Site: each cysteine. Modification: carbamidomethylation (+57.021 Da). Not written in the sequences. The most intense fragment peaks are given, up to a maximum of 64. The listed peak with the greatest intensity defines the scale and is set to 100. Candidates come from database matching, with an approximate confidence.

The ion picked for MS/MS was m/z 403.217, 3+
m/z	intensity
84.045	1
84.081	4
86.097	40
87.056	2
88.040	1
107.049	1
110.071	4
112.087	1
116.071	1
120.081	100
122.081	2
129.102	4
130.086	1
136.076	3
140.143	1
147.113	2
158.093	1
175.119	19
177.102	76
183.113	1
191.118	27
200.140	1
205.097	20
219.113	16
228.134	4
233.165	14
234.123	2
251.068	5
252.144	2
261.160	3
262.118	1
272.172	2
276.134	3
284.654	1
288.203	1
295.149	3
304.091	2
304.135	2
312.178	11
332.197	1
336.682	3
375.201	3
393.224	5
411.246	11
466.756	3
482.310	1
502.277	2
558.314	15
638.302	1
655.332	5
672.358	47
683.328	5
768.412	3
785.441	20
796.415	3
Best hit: GFAFINFVHR
Reliability: 99%
Could also be: none in contention
Mods: none; Formula: C59H82N16O12; Theoretical neutral mass: 1206.6298 Da; Bond coverage: 8 of 9; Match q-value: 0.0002; Neutral mass: 1206.629 Da; Stretches of unproven order: G1-F2
Peak annotations:
86.097 imm L/I
87.056 imm N
110.071 imm H
112.087 imm R-NH3
120.081 imm F
158.093 y1-NH3
175.119 y1
177.102 a2
191.118 int(FA-CO)
200.140 int(IN-CO)
205.097 b2
219.113 int(FA)
228.134 int(IN)
233.165 int(FI-CO)
234.123 int(NF-CO)
261.160 int(FI)
262.118 int(NF)
276.134 b3
295.149 y2-NH3
312.178 y2
332.197 int(AFI)
336.682 y5++
375.201 int(FIN)
393.224 y6++
411.246 y3
466.756 y7++
502.277 y8++
558.314 y4
655.332 y5-NH3
672.358 y5
768.412 y6-NH3
785.441 y6

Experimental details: The origin of the sample is Pocillopora acuta. Enzyme used for proteolysis: trypsin. Precursors were fragmented using HCD; instrument: Q Exactive HF.